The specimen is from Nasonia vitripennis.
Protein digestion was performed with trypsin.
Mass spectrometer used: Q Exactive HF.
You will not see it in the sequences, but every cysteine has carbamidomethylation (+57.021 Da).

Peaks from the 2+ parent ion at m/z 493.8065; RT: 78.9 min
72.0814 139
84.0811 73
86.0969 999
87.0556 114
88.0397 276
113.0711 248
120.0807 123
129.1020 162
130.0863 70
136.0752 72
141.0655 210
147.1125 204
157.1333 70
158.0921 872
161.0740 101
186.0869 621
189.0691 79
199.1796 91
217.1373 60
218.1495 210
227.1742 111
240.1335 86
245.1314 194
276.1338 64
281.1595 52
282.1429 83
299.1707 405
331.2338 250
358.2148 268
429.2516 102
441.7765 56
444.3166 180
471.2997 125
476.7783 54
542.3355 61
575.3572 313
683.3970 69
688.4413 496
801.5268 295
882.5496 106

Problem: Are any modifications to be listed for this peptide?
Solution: No modifications to list.

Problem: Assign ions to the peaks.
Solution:
84.0811,imm K-17
86.0969,imm L/I
87.0556,a1
129.1020,y1-18
130.0863,y1-17
147.1125,y1
158.0921,a2
186.0869,b2
199.1796,int. LL-28
217.1373,int. LM-28
218.1495,y2
227.1742,int. LL
245.1314,int. LM
281.1595,b3-18
282.1429,b3-17
299.1707,b3
331.2338,y3
358.2148,int. LLM
429.2516,int. ALLM
444.3166,y4
471.2997,int. LLMI
575.3572,y5
688.4413,y6
801.5268,y7

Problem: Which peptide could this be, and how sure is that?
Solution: NALLMILAK
P(correct): 0.99

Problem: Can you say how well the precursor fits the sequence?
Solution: -1.0 ppm, based on a calculated m/z of 493.8070.